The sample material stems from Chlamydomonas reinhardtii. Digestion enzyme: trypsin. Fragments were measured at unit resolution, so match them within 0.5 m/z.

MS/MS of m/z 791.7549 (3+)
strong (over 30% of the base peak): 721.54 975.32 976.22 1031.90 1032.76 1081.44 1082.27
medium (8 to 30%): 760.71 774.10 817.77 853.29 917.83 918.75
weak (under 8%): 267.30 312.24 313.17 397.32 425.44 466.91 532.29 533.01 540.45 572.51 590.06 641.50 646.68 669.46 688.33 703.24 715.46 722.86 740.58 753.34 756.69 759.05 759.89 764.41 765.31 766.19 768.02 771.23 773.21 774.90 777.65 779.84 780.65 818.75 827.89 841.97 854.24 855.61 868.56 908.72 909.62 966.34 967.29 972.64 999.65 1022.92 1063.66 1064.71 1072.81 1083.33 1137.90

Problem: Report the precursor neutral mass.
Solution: 2372.243 Da. Working: subtract the proton mass 1.00728 from the m/z, then multiply by 3.

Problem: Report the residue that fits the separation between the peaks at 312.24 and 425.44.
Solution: With a residue mass of 113.08, leucine or isoleucine (L/I) matches the gap of 113.20.

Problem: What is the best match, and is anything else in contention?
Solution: VLVLDEADNLLDMGFRPQISK
P(correct): 0.99

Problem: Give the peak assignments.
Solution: y14++ (817.77) | y15++ (853.29) | y16++ (917.83) | y17++ (975.32) | y18++ (1031.90) | y19++ (1081.44) | y20++ (1137.90) | b3 (312.24) | b4 (425.44) | b5 (540.45) | b7 (740.58) | b8 (855.61) | b13++ (721.54)